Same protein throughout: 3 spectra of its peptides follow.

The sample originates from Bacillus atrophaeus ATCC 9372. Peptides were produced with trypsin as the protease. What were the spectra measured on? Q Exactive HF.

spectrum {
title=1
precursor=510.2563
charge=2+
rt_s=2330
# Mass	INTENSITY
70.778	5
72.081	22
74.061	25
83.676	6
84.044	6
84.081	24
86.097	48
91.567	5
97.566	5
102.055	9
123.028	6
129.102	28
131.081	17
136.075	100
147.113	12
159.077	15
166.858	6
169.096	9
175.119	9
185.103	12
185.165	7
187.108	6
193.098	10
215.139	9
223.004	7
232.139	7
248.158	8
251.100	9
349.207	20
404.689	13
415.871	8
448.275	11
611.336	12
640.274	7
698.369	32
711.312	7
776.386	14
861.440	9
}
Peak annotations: y1 +K = 147.113, y2 +T = 248.158, y3 +T = 349.207, y4 +V = 448.275, y5 +Y = 611.336, y6 +S = 698.369, y7 +Y = 861.440, b2 +TG = 159.077, y1-H2O = 129.102, a1 = 74.061, a2 = 131.081, int(YS) = 251.100, V immonium = 72.081, K-NH3 immonium = 84.081, Y immonium = 136.075
Plausible peptides: {"TGYSYVTTK": "firm, 99%"}

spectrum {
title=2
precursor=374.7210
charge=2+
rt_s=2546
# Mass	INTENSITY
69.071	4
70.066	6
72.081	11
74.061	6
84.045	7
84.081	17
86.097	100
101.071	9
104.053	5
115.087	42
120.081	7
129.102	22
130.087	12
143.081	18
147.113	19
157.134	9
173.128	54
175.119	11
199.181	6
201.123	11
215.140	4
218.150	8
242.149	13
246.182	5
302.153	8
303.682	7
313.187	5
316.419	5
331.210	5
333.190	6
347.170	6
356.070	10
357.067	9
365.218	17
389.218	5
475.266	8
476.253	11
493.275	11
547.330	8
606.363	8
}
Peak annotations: y1 +K = 147.113, y2 +A = 218.150, y3 +F = 365.218, y4 +Q = 493.275, y5 +I = 606.363, y5²⁺ = 303.682, b2 +AA = 143.081, y1-H2O = 129.102, y1-NH3 = 130.087, y2-NH3 = 201.123, y4-H2O = 475.266, y4-NH3 = 476.253, a2 = 115.087, int(IQ) = 242.149, int(AIQ) = 313.187, int(QFA) = 347.170, int(IQF) = 389.218, Q-NH3 immonium = 84.045, K-NH3 immonium = 84.081, L/I immonium = 86.097, Q immonium = 101.071, F immonium = 120.081
Plausible peptides: {"AAIQFAK": "firm, 99%"}

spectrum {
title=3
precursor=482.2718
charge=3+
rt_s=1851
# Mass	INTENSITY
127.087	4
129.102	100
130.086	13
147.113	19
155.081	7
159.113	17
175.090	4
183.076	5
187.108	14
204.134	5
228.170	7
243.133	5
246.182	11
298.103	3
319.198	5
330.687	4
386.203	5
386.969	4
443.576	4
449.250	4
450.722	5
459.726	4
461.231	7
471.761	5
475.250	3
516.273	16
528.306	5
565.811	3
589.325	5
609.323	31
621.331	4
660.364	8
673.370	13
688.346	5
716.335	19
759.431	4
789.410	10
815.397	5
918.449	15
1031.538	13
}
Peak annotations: y1 +K = 147.113, y2 +G = 204.134, y4 +EQ = 461.231, y5 +K = 589.325, y6 +A = 660.364, y6²⁺ = 330.687, y7 +E = 789.410, y8 +E = 918.449, y8²⁺ = 459.726, y9 +L = 1031.538, y9²⁺ = 516.273, y10²⁺ +V = 565.811, y11²⁺ +S = 609.323, y12²⁺ +K = 673.370, y12³⁺ = 449.250, b2 +VK = 228.170, b11²⁺ = 621.331, y1-H2O = 129.102, y1-NH3 = 130.086, y2-NH3 = 187.108, y7-H2O²⁺ = 386.203, y8-H2O²⁺ = 450.722, int(LE) = 243.133
Plausible peptides: {"VKSVLEEAKEQGK": "firm, 99%"}

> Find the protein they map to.
Alkaline phosphatase 4 (BATR1942_02305, A0ABM5LUH3).

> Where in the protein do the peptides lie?
VKSVLEEAKEQGK (132-144), TGYSYVTTK (215-223), AAIQFAK (308-314).

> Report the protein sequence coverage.
Coverage = 29/458 residues = 6%.